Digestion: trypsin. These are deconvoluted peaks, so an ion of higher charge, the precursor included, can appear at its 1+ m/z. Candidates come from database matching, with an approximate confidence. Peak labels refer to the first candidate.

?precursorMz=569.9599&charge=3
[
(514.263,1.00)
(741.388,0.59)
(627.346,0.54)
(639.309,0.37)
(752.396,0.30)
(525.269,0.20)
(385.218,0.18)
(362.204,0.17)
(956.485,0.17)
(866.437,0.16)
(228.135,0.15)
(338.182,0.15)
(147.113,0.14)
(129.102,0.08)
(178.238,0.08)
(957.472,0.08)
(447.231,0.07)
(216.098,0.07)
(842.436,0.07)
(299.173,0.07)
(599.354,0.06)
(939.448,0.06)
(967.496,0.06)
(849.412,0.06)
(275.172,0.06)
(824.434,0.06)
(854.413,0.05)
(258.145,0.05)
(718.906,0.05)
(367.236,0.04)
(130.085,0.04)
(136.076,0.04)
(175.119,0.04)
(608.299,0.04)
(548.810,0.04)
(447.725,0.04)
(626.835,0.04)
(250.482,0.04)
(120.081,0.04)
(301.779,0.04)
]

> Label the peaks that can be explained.
147.11: y1 +K
275.17: y2 +Q
362.20: y3 +S
525.27: y4 +Y
639.31: y5 +N
752.40: y6 +L
866.44: y7 +N
967.50: y8 +T
385.22: b3 +RLD
514.26: b4 +E
627.35: b5 +I
741.39: b6 +N
842.44: b7 +T
956.49: b8 +N
129.10: y1-H2O
130.09: y1-NH3
258.15: y2-NH3
849.41: y7-NH3
824.43: b7-H2O
939.45: b8-NH3
599.35: a5
216.10: internal-NT
228.14: internal-IN
136.08: imm. Y

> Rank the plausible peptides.
RLDEINTNLNYSQK
How sure: firm
Alternative assignments: -

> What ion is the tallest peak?
m/z 514.263: b4, the first 4 residues (RLDE), charge 1+.

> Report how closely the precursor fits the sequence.
The error is -0.5 ppm relative to the theoretical m/z of 569.9602.